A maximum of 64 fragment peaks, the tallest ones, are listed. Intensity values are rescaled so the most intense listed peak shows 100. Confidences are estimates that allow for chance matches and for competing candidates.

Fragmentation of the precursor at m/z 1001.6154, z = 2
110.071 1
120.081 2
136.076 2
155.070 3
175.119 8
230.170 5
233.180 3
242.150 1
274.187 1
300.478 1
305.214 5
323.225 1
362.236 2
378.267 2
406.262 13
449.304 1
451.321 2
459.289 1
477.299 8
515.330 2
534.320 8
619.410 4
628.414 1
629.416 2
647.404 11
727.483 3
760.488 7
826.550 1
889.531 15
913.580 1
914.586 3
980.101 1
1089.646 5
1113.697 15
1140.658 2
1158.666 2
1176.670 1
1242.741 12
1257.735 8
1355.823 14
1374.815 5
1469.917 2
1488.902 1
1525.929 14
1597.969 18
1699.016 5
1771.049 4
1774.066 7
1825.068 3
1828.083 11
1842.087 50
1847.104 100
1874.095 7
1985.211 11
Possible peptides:
1) [TMTpro]-TAGLLELSSVVLQLVR	0.99
PTMs: a TMTpro tag on the N-terminus; Chemical formula: C84[13C]7H161N21[15N]2O26; Calculated mass: 2001.2159 Da; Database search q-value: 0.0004; Protein: Steroid hormone receptor ERR1 (ESRRA, A0A9F2R2P0); Protein's organism: Python bivittatus; Measured neutral mass: 2001.216 Da; Order not shown by the fragments: L7-S8, Q13-L14
What each peak is: 889.531 [b6], 1113.697 [y10], 1355.823 [y12], 1525.929 [y14], 406.262 [b1], 1242.741 [y11], 647.404 [b4], 175.119 [y1], 1257.735 [b10-H2O], 534.320 [b3], 477.299 [b2], 760.488 [b5], 1374.815 [b11], 305.214 [intact tag], 1089.646 [b8], 619.410 [a4], 727.483 [y6], 378.267 [a1], 1158.666 [b9-H2O], 515.330 [y4], 913.580 [y8], 459.289 [b2-H2O], 1176.670 [b9], 242.150 [int. LQ], 628.414 [y5], 274.187 [y2], 826.550 [y7], 449.304 [a2]

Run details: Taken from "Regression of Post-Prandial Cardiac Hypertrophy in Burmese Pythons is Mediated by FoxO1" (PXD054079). The sample comes from Python bivittatus. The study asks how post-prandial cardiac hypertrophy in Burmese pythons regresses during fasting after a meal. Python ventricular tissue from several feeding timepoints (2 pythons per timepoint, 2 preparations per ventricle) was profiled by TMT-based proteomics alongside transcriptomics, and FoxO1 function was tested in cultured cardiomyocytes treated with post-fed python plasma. Ventricle lysed in SDS buffer, reduced/alkylated, SP3 digestion with Lys-C/trypsin, TMTpro 16-plex labelling, high-pH reversed-phase fractionation into 12 fractions, nano C18 LC on Q Exactive HF-X, HCD MS2 data-dependent top-15. The digest was prepared with trypsin. Measured on Q Exactive HF-X. These are deconvoluted peaks, so an ion of higher charge, the precursor included, can appear at its 1+ m/z.